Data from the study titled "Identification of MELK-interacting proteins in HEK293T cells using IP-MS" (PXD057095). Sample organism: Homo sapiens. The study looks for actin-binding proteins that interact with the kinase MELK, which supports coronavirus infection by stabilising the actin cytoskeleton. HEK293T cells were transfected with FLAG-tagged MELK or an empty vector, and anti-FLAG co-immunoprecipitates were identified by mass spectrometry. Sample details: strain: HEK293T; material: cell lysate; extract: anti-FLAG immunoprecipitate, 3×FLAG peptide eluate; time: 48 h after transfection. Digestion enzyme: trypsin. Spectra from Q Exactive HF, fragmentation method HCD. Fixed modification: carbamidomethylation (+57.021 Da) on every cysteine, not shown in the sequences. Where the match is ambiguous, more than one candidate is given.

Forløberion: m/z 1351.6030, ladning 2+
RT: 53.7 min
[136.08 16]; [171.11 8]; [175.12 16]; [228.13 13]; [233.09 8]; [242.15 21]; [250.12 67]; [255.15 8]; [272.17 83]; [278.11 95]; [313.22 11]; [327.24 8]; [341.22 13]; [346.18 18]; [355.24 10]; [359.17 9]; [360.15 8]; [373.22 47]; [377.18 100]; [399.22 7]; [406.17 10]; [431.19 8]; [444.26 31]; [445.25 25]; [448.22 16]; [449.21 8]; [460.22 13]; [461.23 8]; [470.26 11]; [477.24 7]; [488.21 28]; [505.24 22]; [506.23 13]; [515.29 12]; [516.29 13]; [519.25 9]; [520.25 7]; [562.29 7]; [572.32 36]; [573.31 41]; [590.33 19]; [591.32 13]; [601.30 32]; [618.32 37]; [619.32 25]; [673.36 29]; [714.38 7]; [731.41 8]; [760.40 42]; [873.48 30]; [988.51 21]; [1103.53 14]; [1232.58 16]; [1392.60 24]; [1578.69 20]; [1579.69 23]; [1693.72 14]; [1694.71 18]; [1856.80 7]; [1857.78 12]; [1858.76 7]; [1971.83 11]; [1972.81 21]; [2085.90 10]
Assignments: 175.12: y1+ +R | 272.17: y2+ +P | 373.22: y3+ +T | 444.26: y4+ +A | 515.29: y5+ +A | 572.32: y6+ +G | 673.36: y7+ +T | 760.40: y8+ +S | 873.48: y9+ +L | 988.51: y10+ +D | 1103.53: y11+ +D | 1232.58: y12+ +E | 1392.60: y13+ +C | 1578.69: y14+ +W | 1693.72: y15+ +D | 278.11: b2+ +NY | 377.18: b3+ +V | 448.22: b4+ +A | 505.24: b5+ +G | 618.32: b6+ +L | 731.41: b7+ +I | 255.15: y2-NH3+ | 359.17: b3-H2O+ | 431.19: b4-NH3+ | 488.21: b5-NH3+ | 601.30: b6-NH3+ | 714.38: b7-NH3+ | 250.12: a2+ | 477.24: a5+ | 590.33: a6+ | 171.11: int(VA) | 228.13: int(VAG) | 242.15: int(AGL) | 341.22: int(VAGL) | 355.24: int(AGLI) | 399.22: int(GLID) | 136.08: immonium Y | 1579.69: y14+ isotope | 1694.71: y15+ isotope
Peptide candidates: {"NYVAGLIDYDWCEDDLSTGAATPR": 0.99}
PTMs: only the fixed ones
Share of listed intensity explained: 76%
Cleavages seen: 21 of 23
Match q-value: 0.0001
From protein: Maternal embryonic leucine zipper kinase (MELK, Q14680)
Residues: 366-389
Protein's organism: Homo sapiens
Precursor neutral mass: 2701.191 Da